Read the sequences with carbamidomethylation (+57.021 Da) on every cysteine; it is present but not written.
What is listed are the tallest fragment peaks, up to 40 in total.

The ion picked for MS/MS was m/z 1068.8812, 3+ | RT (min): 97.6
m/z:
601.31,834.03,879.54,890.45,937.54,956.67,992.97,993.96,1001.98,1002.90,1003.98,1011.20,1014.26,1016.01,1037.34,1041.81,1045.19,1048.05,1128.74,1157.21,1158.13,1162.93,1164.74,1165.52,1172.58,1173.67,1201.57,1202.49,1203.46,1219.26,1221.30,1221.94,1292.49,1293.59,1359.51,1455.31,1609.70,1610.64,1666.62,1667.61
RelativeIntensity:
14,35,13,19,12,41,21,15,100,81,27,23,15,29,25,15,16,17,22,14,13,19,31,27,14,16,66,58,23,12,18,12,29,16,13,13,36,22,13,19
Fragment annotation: {"1201.57": "y10", "601.31": "y10^2+", "956.67": "y16^2+", "1292.49": "b12", "1001.98": "b18^2+", "1221.30": "b22^2+", "879.54": "b16-H2O^2+", "1041.81": "b19-H2O^2+", "992.97": "b18-H2O^2+ or y26^3+", "1202.49": "y10 iso1", "1293.59": "b12 iso1"}
Ranking:
  DILSSNNQHGILPLSWNIPELVNMGQWK isolated at M+1 | 55%

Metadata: Protein digestion was performed with trypsin. Fragmentation was carried out by CID. Expect fragment mass errors of up to 0.5 m/z.